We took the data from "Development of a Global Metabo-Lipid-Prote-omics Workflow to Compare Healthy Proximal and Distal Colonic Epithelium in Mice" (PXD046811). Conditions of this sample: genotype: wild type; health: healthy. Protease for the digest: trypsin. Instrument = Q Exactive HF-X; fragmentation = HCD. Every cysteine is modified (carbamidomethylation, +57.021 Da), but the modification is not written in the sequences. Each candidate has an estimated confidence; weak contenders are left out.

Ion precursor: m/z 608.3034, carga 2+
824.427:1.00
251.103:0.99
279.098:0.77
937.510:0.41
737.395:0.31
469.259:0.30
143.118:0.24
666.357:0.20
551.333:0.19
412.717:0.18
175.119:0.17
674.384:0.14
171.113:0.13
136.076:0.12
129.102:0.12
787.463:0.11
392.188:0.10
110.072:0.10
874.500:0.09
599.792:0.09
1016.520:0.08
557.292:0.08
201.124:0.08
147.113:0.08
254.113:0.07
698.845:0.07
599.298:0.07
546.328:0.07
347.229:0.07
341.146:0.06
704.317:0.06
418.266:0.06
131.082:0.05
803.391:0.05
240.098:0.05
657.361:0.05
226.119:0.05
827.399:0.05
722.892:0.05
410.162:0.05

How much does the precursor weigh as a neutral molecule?
Multiplying (m/z − 1.00728) by 2 gives a neutral mass of 1214.592 Da.

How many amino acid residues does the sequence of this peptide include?
Length: 10 residues.

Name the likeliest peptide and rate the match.
DYLSADTFKR
Reliability: 0.99

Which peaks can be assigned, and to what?
* 136.076 = Y immonium
* 175.119 = y1
* 201.124 = int LS
* 251.103 = a2
* 279.098 = b2
* 412.717 = y7(2+)
* 469.259 = y8(2+)
* 551.333 = y4
* 599.298 = precursor-H2O(2+)
* 599.792 = precursor-NH3(2+)
* 666.357 = y5
* 737.395 = y6
* 824.427 = y7
* 937.510 = y8